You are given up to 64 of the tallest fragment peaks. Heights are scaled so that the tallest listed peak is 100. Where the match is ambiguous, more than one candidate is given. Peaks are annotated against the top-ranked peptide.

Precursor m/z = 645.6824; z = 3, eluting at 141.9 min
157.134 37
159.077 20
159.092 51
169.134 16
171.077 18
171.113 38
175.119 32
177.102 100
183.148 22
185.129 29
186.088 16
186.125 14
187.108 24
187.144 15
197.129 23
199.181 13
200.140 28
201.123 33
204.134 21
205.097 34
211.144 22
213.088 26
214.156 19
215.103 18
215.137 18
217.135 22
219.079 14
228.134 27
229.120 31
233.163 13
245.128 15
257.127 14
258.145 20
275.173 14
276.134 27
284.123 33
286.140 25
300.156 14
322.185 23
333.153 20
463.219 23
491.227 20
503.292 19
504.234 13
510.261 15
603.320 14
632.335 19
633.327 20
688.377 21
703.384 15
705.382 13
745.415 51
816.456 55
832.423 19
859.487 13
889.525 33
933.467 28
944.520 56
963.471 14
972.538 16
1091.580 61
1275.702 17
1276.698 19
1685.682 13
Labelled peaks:
y4	503.292
y5 +E	632.335
y6 +L	745.415
y7 +A	816.456
y8 +Q	944.520
y9 +F	1091.580
y11 +AL	1275.702
b2 +GF	205.097
b3 +Q	333.153
a2	177.102
internal-DVA	286.140
y11 M+1	1276.698
Best hit: GFQLDVALFQALEAERK
Confidence in the match: very strong, 99%
Mods: none; Monoisotopic mass: 1934.0262 Da; Precursor error: -0.4 ppm; Matched intensity: 30%; Bonds covered: 9 of 16; Source protein: Serine--tRNA ligase (serS, Q1LQJ5); Protein positions: 22-38; Taxon: Cupriavidus metallidurans; Observed mass: 1934.025 Da; Order taken from the database: G1-F2, L4-V6, A7-L8, A14-K17

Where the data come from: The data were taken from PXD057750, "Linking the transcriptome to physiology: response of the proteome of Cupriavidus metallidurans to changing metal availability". The sample comes from Cupriavidus metallidurans CH34. Sample details: medium: Tris-buffered mineral salt medium with sodium gluconate. Peptides were produced with trypsin as the protease. The instrument was Orbitrap Exploris 480, and the fragmentation method was HCD.